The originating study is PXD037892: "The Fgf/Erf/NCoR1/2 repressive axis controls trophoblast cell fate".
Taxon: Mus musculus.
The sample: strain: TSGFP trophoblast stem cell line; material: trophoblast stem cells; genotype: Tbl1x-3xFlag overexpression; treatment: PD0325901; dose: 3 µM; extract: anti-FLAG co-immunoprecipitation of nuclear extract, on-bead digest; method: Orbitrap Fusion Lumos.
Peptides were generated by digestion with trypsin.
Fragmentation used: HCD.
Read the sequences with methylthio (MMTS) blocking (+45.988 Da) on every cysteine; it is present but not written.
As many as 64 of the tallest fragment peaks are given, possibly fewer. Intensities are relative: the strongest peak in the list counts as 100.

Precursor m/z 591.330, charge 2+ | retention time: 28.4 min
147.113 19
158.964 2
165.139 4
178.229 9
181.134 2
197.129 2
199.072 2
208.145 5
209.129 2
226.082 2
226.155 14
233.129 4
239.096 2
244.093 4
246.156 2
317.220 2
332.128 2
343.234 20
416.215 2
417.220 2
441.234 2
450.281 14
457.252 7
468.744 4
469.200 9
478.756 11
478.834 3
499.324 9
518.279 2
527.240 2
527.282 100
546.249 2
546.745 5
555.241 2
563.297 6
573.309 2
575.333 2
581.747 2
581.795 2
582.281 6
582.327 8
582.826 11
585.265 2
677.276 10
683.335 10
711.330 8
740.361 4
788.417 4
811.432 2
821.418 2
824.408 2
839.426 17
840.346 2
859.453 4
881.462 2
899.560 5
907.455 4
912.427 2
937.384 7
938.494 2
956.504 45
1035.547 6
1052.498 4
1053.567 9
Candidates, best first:
1) KPPASSN(+0.98)GVPVK | 98%
Mods: deamidation on N7
Theoretical neutral mass: 1180.6452 Da
Matched intensity: 67%
Cleavages seen: 9 of 11
Species: Mus musculus
Precursor neutral mass: 1180.645 Da
Ion assignments: y1 = 147.11; y3 = 343.23; y5 = 499.32; y8 = 788.42; y9 = 859.45; y10 = 956.50; y10²⁺ = 478.76; y11 = 1053.57; y11²⁺ = 527.28; b2 = 226.16; b7 = 683.34; b8 = 740.36; b9 = 839.43; b10²⁺ = 468.74; b11 = 1035.55; b11²⁺ = 518.28; y10-H2O = 938.49; b2-H2O = 208.15; b2-NH3 = 209.13; b9-H2O = 821.42; a9 = 811.43; parent-H2O²⁺ = 582.33; int(VP) = 197.13; int(PPASSN(+0.98)) = 555.24; parent-H2O²⁺+i = 582.83